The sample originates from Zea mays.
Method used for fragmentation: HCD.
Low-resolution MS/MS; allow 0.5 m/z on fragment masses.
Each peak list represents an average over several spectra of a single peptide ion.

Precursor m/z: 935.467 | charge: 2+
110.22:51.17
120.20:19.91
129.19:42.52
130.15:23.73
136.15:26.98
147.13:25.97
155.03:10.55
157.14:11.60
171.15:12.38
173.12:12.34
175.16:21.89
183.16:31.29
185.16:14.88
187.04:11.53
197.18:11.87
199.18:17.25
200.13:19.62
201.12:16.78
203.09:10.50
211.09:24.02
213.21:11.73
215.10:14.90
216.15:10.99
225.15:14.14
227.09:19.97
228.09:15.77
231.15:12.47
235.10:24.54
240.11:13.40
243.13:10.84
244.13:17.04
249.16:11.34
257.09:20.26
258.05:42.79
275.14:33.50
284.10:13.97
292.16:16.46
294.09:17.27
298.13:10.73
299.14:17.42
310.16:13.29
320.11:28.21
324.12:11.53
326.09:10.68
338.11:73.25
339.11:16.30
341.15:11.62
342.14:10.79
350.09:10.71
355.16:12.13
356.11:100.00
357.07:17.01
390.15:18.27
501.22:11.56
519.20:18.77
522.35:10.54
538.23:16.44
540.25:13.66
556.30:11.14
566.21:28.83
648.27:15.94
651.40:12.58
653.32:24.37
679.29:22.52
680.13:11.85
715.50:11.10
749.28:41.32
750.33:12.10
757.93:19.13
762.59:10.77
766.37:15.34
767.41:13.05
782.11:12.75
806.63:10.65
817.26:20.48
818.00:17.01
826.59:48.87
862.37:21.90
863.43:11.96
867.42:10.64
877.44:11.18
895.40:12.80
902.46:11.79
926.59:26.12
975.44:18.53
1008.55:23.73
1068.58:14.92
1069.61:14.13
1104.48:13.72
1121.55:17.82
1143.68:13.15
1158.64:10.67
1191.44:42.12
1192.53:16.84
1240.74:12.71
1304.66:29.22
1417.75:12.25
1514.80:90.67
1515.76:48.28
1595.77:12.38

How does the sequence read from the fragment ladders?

The precursor, m/z 935.467 with charge state 2+, has neutral mass 1868.919 Da.

With water plus a proton (19.018) as the starting point, the y ladder from the C-terminus reads:
y1 147.13: +128.11 = K/Q
y2 275.14: +128.01 = K/Q
y3 390.15: +115.01 = D
y4 519.20: +129.05 = E
y5 648.27: +129.07 = E
y6 749.28: +101.01 = T
y7 862.37: +113.09 = L/I
y8 975.44: +113.07 = L/I
y9 1104.48: +129.04 = E
y10 1191.44: +86.96 = S
y11 1304.66: +113.22 = L/I
y12 1417.75: +113.09 = L/I
y13 1514.80: +97.05 = P
Between the last y ion and the whole peptide (MH+): 355.13 = an unresolved gap

Beginning at a proton (1.007), read the b ions from the N-terminus:
b? 356.11: +355.10 = an unresolved gap
b? 566.21: +210.10 = a gap, perhaps L/I + P
b? 679.29: +113.08 = L/I
b? 766.37: +87.08 = S
b? 895.40: +129.03 = E
b? 1008.55: +113.15 = L/I
b? 1121.55: +113.00 = L/I
b? 1595.77: +474.22 = an unresolved gap
Last b ion to MH+ minus water: 256.15 = a mass that would fit K/Q + K/Q

Reading, N- to C-terminus: {355.10}PLLSELLTEED(K/Q)(K/Q) (unresolved stretches are given as masses). L = Leu or Ile.

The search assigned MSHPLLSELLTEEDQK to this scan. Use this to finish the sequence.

355.10: MSH, 355.131 by calculation
Its calculated mass is 1868.919 Da, and the precursor gives 1868.919.

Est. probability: 99%
Ions assigned: 110.22 is imm. H | 129.19 is y1-H2O or y2-H2O(2+) | 147.13 is y1 | 257.09 is y2-H2O | 275.14 is y2 | 338.11 is b3-H2O | 356.11 is b3 | 357.07 is b3 iso1 | 390.15 is y3 | 501.22 is y4-H2O | 519.20 is y4 | 538.23 is a5 | 566.21 is b5 | 648.27 is y5 | 651.40 is a6 | 679.29 is b6 | 680.13 is b6 iso1 | 749.28 is y6 | 750.33 is y6 iso1 | 757.93 is y13(2+) | 766.37 is b7 | 826.59 is y14(2+) | 862.37 is y7 | 863.43 is y7 iso1 | 867.42 is a8 | 877.44 is b8-H2O | 895.40 is b8 | 926.59 is prec-H2O(2+) | 975.44 is y8 | 1008.55 is b9 | 1104.48 is y9 | 1121.55 is b10 | 1191.44 is y10 | 1192.53 is y10 iso1 | 1304.66 is y11 | 1417.75 is y12 | 1514.80 is y13 | 1515.76 is y13 iso1 | 1595.77 is b14